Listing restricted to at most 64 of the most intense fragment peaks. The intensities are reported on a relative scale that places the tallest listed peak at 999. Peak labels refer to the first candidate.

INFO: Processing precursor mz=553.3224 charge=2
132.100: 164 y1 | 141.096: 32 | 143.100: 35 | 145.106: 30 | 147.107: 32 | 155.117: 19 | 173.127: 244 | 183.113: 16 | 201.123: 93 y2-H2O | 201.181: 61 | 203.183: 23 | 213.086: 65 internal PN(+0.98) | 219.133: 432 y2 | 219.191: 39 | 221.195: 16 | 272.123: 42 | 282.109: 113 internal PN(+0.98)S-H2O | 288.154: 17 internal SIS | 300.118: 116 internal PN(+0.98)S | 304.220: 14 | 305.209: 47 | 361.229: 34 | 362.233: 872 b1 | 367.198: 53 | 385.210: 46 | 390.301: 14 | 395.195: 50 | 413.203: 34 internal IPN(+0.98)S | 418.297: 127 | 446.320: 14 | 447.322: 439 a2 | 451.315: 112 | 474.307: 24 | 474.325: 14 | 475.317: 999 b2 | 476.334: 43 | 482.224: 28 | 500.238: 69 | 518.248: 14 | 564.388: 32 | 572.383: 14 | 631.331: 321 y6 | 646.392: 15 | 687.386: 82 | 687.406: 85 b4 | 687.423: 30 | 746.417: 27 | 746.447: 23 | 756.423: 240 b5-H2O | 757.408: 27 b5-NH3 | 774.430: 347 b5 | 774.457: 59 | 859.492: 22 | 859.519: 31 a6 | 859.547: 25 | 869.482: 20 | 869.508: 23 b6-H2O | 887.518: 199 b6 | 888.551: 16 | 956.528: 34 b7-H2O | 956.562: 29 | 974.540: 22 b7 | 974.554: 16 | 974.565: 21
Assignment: (+304.21)-GIPN(+0.98)SISI (confidence 95%)
Calculated mass: 1104.6333 Da; Explained intensity: 73%; Backbone bonds with an ion: 6 of 7; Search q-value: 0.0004; Neutral mass: 1104.630 Da; Residues whose order the peaks leave open: P3-N4

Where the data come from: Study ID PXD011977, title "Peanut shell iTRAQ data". The sample was sourced from Arachis hypogaea. Sample conditions: run type: fraction series; material: shell; extract: high-pH reversed-phase peptide fraction; itraq channels: mixed treatment conditions. The enzyme used for digestion was trypsin. Mass spectrometer: TripleTOF 5600.